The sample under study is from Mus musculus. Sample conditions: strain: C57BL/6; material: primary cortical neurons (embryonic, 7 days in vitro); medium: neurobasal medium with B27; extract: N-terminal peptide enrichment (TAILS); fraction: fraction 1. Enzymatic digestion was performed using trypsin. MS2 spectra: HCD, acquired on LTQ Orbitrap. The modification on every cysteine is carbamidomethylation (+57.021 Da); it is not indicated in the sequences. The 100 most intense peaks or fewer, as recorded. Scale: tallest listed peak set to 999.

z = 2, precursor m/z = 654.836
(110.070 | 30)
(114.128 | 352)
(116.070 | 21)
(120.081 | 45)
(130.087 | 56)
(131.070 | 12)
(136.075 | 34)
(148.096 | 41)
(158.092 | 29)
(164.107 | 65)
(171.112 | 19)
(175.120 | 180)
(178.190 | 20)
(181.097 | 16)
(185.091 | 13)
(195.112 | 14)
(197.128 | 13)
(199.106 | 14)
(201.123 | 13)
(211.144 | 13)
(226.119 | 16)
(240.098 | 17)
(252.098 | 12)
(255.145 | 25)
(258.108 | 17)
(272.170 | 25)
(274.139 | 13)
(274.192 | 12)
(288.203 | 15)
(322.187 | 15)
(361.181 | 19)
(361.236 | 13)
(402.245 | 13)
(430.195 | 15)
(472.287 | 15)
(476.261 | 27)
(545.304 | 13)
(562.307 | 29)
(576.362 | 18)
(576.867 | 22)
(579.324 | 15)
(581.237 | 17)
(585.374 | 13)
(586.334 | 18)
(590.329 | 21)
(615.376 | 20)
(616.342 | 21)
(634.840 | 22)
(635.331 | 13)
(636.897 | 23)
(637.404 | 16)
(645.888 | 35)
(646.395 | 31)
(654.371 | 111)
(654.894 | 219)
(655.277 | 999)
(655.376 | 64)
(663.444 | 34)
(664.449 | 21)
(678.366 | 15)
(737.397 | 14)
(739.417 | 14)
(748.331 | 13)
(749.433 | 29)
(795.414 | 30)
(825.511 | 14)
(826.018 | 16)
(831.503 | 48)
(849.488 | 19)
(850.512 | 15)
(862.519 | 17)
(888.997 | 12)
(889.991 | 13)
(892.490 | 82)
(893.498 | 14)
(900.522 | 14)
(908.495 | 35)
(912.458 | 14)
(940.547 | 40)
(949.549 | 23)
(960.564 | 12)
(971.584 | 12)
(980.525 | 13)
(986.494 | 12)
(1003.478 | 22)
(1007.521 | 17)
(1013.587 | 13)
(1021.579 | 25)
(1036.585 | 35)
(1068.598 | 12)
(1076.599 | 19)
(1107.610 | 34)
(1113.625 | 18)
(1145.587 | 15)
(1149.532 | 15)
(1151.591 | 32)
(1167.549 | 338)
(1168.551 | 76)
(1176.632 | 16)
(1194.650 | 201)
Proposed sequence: (+28.03)-LCDLTFEQVR
Match probability: 0.90
PTMs: dimethylation on the N-terminus | Formula: C57H93N15O18S | Theoretical neutral mass: 1307.6544 Da | Backbone bonds with an ion: 7 of 9 | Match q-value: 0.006 | Taxon: Mus musculus | Observed mass: 1307.657 Da | Order taken from the database: L4-T5, F6-E7
Ions assigned:
114.128 → a1
120.081 → F immonium
158.092 → y1-NH3
175.120 → y1
274.192 → y2
402.245 → y3
678.366 → y5
892.490 → y7
893.498 → y7 M+1
1007.521 → y8
1149.532 → y9-H2O
1167.549 → y9
1168.551 → y9 M+1